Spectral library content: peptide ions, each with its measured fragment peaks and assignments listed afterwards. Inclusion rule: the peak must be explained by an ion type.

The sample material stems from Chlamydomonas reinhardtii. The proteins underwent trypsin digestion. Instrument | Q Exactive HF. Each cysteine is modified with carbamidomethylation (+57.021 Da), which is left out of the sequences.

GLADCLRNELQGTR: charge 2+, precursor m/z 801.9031
```text
peak 143.118 / 29 "a2"
peak 171.113 / 43 "b2"
peak 175.120 / 53 "y1"
peak 242.151 / 17 "b3"
peak 316.161 / 23 "y3-NH3"
peak 333.189 / 34 "y3"
peak 357.182 / 17 "b4"
peak 461.251 / 35 "y4"
peak 574.329 / 152 "y5"
peak 623.821 / 1000 "y10^2+"
peak 792.896 / 416 "precursor-H2O^2+"
peak 817.411 / 195 "y7"
peak 1029.481 / 413 "b9"
```
Confidence: almost certain, 99%

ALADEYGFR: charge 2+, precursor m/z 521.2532
```text
peak 120.081 / 30 "imm F"
peak 136.076 / 54 "imm Y"
peak 157.133 / 133 "a2"
peak 175.119 / 71 "y1"
peak 185.129 / 84 "b2"
peak 362.182 / 23 "y3-NH3"
peak 379.210 / 43 "y3"
peak 542.273 / 243 "y4"
peak 671.312 / 580 "y5"
peak 786.341 / 386 "y6"
peak 857.378 / 1000 "y7"
```
Confidence: almost certain, 99%